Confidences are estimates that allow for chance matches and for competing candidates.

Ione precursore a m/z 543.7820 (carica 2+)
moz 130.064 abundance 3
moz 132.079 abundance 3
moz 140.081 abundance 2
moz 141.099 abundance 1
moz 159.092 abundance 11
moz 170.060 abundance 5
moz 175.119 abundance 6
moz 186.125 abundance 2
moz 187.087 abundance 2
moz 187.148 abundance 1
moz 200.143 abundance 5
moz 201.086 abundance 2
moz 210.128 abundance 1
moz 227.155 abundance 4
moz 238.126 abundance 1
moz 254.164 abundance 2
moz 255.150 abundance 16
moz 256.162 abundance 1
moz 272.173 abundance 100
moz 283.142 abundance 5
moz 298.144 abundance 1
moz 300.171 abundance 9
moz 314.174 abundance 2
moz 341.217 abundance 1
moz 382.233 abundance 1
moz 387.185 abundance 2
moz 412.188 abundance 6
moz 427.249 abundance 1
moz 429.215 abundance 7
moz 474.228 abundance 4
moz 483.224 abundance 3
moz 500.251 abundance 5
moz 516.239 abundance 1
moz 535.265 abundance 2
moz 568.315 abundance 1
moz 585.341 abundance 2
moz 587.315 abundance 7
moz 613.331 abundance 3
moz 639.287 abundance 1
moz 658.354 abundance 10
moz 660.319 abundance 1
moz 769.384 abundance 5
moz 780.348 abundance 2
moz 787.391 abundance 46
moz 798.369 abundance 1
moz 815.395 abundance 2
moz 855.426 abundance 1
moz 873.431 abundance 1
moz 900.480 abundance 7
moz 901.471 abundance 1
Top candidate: WIEALSDPR
Chance of being right: 99%
Close rivals: none in contention
Modifications: none; Explained intensity: 75%; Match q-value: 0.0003; Residues the ladder does not order: S6-D7
Peak annotations: immonium W 159.092, y1+ 175.119, EA internal 201.086, y2+ 272.173, b2+ 300.171, IEA internal 314.174, ALSD internal 387.185, b3+ 429.215, y4+ 474.228, b4+ 500.251, parent-NH3++ 535.265, a5+ 585.341, y5+ 587.315, b5+ 613.331, y6+ 658.354, y7-H2O+ 769.384, y7+ 787.391, b7+ 815.395, y8+ 900.480

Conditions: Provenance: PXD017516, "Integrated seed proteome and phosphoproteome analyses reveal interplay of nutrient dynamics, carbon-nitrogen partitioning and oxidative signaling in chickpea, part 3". Organism(s): Cicer arietinum. Phosphoproteome study of chickpea seeds across three sequential developmental phases (nutrient synthesis, accumulation and utilization), spanning the photoheterotrophic developing seed to mature and germinating seeds. TiO2-enriched phosphopeptides from each phase were analysed in triplicate. Proteolysis: trypsin. Acquired on TripleTOF 6600.